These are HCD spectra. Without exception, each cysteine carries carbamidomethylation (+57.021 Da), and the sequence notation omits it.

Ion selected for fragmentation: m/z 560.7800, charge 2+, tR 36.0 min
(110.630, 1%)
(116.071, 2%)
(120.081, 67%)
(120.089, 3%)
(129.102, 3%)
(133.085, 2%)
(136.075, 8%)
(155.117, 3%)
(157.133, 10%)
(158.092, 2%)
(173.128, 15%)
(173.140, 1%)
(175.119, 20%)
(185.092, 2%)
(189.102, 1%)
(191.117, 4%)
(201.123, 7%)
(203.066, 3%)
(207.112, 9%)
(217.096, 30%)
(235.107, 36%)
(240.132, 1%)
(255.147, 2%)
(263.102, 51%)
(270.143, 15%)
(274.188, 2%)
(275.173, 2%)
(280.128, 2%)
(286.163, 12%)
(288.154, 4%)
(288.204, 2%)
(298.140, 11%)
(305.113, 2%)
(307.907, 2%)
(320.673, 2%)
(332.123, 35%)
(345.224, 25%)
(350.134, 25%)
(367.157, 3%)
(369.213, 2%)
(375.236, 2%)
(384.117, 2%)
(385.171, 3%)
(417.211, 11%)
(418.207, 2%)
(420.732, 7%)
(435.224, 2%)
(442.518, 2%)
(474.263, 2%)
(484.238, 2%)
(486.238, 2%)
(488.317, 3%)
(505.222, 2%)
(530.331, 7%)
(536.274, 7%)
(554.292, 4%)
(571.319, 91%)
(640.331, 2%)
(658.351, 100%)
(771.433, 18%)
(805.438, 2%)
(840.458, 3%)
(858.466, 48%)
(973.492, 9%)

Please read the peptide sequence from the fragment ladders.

Precursor (2+) at m/z 560.7800: neutral mass 1119.545 Da.

Reading from the C-terminal end, the y series starts at water plus a proton (19.018):
y1 175.119: +156.101 = R
y2 274.188: +99.069 = V
y3 345.224: +71.036 = A
y4 474.263: +129.039 = E
y5 571.319: +97.056 = P
y6 658.351: +87.032 = S
y7 771.433: +113.082 = L/I
y8 858.466: +87.033 = S
y9 973.492: +115.026 = D
Delta mass, final y ion to intact peptide (MH+): 147.06 = F

Series: b; read from: N-terminus; start: a proton (1.007):
b2 263.102: +262.095 = tentatively D + F, or M + M, order unknown
b3 350.134: +87.032 = S

matched_peptide = FDSLSPEAVR; calculated_mass = 1119.556 Da. Note that the steps do not separate L from I.

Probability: 90%
Peak labels:
* 120.08 = immonium F
* 158.09 = y1-NH3
* 173.13 = internal-SL-CO
* 175.12 = y1
* 185.09 = internal-SP
* 201.12 = internal-SL
* 203.07 = internal-DS
* 235.11 = a2
* 263.10 = b2
* 270.14 = internal-SLS-H2O
* 274.19 = y2
* 280.13 = internal-PEA-H2O
* 286.16 = y5(2+)
* 288.15 = internal-SLS
* 298.14 = internal-PEA
* 320.67 = y6-H2O(2+)
* 332.12 = b3-H2O
* 345.22 = y3
* 350.13 = b3
* 385.17 = internal-SPEA
* 420.73 = y8-H2O(2+)
* 474.26 = y4
* 554.29 = y5-NH3
* 571.32 = y5
* 658.35 = y6
* 771.43 = y7
* 840.46 = y8-H2O
* 858.47 = y8
* 973.49 = y9